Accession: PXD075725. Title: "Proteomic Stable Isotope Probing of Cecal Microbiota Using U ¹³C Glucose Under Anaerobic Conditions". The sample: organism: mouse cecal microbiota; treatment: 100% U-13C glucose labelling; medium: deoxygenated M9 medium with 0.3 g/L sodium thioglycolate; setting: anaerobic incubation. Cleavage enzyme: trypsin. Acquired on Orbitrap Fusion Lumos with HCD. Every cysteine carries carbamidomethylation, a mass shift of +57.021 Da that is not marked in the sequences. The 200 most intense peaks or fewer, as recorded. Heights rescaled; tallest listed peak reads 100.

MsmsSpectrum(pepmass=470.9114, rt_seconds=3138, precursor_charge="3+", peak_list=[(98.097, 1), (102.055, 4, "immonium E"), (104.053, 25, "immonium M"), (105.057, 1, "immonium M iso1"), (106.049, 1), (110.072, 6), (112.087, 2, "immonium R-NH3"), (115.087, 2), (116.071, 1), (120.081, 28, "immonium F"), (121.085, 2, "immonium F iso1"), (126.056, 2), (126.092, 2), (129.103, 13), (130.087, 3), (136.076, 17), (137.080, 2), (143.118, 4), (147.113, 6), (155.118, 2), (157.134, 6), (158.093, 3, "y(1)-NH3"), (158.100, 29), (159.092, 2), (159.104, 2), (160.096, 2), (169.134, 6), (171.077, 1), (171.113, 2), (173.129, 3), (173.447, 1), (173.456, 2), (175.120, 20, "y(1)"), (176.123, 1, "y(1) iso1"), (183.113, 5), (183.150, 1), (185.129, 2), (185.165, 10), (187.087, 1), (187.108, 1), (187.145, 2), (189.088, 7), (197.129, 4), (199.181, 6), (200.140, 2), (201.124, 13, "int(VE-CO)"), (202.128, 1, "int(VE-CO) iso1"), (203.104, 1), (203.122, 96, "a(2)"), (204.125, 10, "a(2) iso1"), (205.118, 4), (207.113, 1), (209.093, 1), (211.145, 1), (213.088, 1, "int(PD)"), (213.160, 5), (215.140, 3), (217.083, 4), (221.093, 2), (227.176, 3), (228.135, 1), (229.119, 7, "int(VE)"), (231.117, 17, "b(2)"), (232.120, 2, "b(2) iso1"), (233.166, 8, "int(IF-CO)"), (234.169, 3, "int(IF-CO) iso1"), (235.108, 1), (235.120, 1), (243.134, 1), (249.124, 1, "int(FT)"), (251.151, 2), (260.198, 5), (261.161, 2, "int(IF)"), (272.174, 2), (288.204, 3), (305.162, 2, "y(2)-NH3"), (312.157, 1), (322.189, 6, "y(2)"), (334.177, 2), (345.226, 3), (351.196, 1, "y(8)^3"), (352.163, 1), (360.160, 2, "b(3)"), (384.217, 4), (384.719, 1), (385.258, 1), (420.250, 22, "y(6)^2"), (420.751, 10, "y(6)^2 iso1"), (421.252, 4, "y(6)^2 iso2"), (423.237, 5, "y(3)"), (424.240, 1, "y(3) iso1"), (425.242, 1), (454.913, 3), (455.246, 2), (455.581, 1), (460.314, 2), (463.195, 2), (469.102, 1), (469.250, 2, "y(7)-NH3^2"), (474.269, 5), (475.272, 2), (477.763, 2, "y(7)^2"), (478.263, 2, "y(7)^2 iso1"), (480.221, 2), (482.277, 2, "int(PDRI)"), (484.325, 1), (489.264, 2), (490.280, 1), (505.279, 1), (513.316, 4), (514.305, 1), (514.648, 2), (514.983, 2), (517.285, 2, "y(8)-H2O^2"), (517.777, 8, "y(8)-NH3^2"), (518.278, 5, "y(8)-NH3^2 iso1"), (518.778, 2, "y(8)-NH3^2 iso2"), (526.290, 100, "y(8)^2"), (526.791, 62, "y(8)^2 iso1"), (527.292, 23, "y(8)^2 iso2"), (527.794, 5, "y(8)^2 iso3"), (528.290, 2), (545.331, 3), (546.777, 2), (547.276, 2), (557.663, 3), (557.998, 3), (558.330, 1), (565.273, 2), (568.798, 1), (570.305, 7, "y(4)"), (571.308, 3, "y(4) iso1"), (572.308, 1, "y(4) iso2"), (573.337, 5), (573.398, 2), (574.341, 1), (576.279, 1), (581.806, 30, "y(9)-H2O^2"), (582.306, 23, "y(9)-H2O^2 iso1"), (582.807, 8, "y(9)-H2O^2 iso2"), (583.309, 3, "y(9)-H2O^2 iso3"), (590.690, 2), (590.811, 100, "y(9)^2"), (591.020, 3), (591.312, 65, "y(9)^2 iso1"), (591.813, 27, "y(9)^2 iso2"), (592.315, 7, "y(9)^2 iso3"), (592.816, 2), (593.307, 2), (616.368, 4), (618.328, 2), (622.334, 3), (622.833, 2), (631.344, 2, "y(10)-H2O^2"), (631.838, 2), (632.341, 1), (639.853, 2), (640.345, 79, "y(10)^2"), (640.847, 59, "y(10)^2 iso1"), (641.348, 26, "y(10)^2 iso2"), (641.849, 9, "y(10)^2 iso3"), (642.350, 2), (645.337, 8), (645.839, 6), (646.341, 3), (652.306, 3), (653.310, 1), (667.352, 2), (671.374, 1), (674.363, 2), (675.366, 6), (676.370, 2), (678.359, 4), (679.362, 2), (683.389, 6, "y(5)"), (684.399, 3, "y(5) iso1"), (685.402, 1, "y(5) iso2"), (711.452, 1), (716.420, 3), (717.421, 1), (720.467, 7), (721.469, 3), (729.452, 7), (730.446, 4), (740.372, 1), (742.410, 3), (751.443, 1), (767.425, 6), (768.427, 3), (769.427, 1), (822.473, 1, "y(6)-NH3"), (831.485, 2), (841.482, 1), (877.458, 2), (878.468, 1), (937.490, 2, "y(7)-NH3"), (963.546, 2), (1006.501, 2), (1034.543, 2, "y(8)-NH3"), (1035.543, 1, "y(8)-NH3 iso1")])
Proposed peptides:
  MVEPDRIFTFR: confident, 99%
PTMs: none; Precursor neutral mass: 1409.712 Da